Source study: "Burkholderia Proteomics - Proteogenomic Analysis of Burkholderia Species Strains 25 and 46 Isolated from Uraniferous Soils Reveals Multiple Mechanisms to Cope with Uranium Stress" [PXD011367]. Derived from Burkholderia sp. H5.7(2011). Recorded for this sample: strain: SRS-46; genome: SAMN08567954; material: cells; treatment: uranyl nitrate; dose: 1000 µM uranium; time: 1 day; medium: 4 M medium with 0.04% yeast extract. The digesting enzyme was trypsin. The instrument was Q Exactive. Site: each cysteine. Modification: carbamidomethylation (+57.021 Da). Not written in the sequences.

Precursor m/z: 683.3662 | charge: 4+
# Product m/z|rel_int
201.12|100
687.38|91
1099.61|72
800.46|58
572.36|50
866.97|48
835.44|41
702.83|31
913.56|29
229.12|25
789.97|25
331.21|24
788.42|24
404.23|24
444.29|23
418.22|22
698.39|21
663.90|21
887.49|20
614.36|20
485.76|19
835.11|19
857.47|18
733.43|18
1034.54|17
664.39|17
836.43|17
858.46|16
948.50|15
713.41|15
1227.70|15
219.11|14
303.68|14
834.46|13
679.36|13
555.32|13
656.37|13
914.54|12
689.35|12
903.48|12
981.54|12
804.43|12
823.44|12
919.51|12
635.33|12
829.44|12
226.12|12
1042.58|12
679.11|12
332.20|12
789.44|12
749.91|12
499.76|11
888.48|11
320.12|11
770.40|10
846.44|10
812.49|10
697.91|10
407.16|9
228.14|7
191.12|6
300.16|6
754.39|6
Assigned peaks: y3 at 331.21, y4 at 444.29, y5 at 572.36, y6 at 687.38, y7 at 800.46, y8 at 913.56, y9 at 1042.58, y10 at 1099.61, y11 at 1227.70, y11^2+ at 614.36, y12^2+ at 663.90, y14^2+ at 749.91, y15^2+ at 823.44, y16^2+ at 866.97, y17^2+ at 948.50, b2 at 229.12, b6 at 698.39, b7 at 835.44, b7^2+ at 418.22, b8^2+ at 499.76, b12^2+ at 702.83, y5-17 at 555.32, y16-17^2+ at 858.46, a2 at 201.12, precursor-17^4+ at 679.11, int(LN) at 228.14, int(GEL) at 300.16, int(FGD) at 320.12, int(SFGD) at 407.16, precursor-17^4+ iso1 at 679.36
Plausible peptides:
1. DLNKLNHYSFGDVKGELIDQLGVR | 99%
Modified residues: none; Molecular formula: C121H192N34O38; Share of listed intensity explained: 63%; Measured neutral mass: 2729.436 Da; Order taken from the database: D1-L2, N3-N6, G11-D12, G22-R24